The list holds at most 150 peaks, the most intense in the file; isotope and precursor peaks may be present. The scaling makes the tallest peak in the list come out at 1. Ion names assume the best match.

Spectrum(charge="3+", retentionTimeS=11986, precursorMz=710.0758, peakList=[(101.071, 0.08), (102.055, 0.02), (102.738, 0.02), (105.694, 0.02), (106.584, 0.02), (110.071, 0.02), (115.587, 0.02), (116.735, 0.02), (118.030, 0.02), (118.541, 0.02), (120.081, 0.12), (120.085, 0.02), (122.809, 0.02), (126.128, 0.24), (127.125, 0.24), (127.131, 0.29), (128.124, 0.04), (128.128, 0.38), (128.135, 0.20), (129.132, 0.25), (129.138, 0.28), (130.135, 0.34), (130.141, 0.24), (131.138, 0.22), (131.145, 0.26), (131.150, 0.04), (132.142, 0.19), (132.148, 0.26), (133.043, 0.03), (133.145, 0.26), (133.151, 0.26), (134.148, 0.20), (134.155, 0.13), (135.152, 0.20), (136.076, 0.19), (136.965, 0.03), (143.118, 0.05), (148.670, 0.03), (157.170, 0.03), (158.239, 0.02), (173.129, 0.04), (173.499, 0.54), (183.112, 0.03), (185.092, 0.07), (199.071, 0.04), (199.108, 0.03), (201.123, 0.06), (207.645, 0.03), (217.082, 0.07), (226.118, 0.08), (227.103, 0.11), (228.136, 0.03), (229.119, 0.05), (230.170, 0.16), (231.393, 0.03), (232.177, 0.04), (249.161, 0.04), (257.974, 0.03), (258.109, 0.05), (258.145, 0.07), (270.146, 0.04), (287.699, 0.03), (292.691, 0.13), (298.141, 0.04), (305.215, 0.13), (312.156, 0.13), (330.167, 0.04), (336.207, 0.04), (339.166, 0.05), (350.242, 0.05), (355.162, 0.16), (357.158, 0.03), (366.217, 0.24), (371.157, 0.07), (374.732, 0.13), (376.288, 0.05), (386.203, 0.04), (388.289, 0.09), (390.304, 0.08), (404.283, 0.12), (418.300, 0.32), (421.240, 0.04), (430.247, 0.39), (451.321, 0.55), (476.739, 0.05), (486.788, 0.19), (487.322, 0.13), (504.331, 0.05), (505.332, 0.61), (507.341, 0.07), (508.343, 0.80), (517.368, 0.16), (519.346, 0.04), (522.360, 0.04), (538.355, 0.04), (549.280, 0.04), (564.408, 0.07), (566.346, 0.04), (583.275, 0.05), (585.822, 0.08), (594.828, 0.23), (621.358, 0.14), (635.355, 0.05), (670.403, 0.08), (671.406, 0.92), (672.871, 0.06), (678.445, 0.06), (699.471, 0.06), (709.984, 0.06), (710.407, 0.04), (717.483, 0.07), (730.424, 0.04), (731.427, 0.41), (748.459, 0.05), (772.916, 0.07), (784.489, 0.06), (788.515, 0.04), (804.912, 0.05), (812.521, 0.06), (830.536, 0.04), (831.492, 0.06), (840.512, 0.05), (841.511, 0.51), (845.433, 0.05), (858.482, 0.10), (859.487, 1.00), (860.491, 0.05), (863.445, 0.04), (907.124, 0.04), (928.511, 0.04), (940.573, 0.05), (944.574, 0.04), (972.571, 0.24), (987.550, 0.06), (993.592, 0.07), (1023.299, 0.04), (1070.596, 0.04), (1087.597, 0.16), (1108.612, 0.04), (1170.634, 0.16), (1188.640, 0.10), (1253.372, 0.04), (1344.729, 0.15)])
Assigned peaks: 451.321 y1; 508.343 y2; 671.406 y3; 336.207 y3++; 784.489 y4; 841.511 y5; 940.573 y6; 418.300 b1; 505.332 b2; 731.427 b4; 859.487 b5; 972.571 b6; 1087.597 b7; 1188.640 b8; 1344.729 b10; 487.322 b2-H2O; 1170.634 b8-H2O; 390.304 a1; 831.492 a5; 944.574 a6; 173.129 internal TV-CO; 183.112 internal TV-H2O; 185.092 internal SP; 199.071 internal DT-H2O; 199.108 internal PE-CO; 201.123 internal TV; 217.082 internal DT; 227.103 internal PE; 229.119 internal ID; 258.109 internal EQ; 258.145 internal TVG; 312.156 internal IDT-H2O; 330.167 internal IDT; 355.162 internal PEQ; 583.275 internal PEQID; 101.071 immonium Q; 102.055 immonium E; 136.076 immonium Y; 305.215 whole tag; 126.128 reporter; 127.125 reporter; 127.131 reporter; 128.124 reporter; 128.128 reporter; 128.135 reporter; 129.132 reporter; 129.138 reporter; 130.135 reporter; 130.141 reporter; 131.138 reporter; 131.145 reporter; 131.150 reporter; 132.142 reporter; 132.148 reporter; 133.145 reporter; 133.151 reporter; 134.148 reporter; 134.155 reporter; 135.152 reporter; 860.491 b5 13C
Plausible peptides:
  [TMTpro]-ISPEQIDTVGIYGK[TMTpro] - 99%
Chemical formula: C84[13C]14H160N18[15N]4O29
Monoisotopic mass: 2127.2073 Da
Bond coverage: 12 of 13
From protein: Galectin-8 (Lgals8, Q9JL15)
Taxon: Mus musculus
Measured neutral mass: 2127.206 Da

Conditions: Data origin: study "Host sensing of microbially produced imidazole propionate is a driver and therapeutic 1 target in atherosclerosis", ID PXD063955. The sample was taken from Mus musculus. Proteins were proteolysed with trypsin. Acquired on Orbitrap Fusion with HCD.